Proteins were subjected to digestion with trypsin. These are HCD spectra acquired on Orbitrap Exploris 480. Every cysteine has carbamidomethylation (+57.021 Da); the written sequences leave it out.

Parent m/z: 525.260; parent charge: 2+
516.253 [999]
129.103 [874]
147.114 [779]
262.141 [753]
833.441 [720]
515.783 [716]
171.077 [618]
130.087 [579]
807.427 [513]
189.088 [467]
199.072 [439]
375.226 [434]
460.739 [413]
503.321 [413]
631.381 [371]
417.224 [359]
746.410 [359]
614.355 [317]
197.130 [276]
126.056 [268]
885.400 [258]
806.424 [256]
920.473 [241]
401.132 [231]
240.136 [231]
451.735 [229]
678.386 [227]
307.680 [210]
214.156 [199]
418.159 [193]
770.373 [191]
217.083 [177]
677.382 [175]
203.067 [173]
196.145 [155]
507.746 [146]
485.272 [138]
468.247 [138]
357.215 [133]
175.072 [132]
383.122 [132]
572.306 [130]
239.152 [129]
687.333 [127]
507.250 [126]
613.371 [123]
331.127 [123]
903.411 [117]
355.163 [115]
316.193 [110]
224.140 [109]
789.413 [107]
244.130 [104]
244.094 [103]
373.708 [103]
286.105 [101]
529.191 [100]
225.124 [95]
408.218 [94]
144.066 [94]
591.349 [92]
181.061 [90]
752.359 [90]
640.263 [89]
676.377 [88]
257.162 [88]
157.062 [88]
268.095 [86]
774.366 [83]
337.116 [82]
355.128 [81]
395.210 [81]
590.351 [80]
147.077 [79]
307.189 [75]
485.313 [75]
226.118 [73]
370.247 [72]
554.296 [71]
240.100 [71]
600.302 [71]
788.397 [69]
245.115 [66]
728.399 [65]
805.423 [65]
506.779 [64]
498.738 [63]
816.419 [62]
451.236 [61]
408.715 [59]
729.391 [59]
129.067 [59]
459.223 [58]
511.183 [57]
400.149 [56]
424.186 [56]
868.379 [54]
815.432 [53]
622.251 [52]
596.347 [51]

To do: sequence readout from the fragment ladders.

The uncharged mass of the precursor at m/z 525.260 (2+) is 1048.505 Da.

y ions: C-terminus first, starting mass water plus a proton (19.018):
y1 147.114: +128.096 = K
y2 262.141: +115.027 = D
y3 375.226: +113.085 = L/I
y4 503.321: +128.095 = K
y5 631.381: +128.060 = Q
y6 746.410: +115.029 = D
y7 833.441: +87.031 = S
y8 920.473: +87.032 = S
Between the last y ion and the whole peptide (MH+): 129.04 = E

Reading from the N-terminal end, the b series starts at a proton (1.007):
b2 217.083: +216.076 = tentatively D + T, or E + S, order unknown
b? 903.411: +686.328 = an unread stretch
(MH+ - H2O) less the final b ion: 128.09 = K

The peptide ESSDQKLDK is the match, with a theoretical mass of 1048.504 Da. The steps do not tell L from I, so the letters chosen there are not shown by the ladders.

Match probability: 99%
Peak annotations:
mz,ion
147.114,y1
262.141,y2
375.226,y3
503.321,y4
631.381,y5
316.193,y5++
746.410,y6
373.708,y6++
833.441,y7
417.224,y7++
920.473,y8
460.739,y8++
217.083,b2
903.411,b8
129.103,y1-H2O
130.087,y1-NH3
244.130,y2-H2O
245.115,y2-NH3
357.215,y3-H2O
485.313,y4-H2O
613.371,y5-H2O
614.355,y5-NH3
307.189,y5-H2O++
307.680,y5-NH3++
728.399,y6-H2O
815.432,y7-H2O
816.419,y7-NH3
408.218,y7-H2O++
408.715,y7-NH3++
451.735,y8-H2O++
199.072,b2-H2O
286.105,b3-H2O
401.132,b4-H2O
529.191,b5-H2O
770.373,b7-H2O
885.400,b8-H2O
189.088,a2
516.253,parent-H2O++
147.077,int SS-CO
157.062,int SS-H2O
175.072,int SS
203.067,int SD
244.094,int DQ
257.162,int QK
331.127,int SDQ
370.247,int QKL
418.159,int SSDQ
459.223,int SDQK
485.272,int DQKL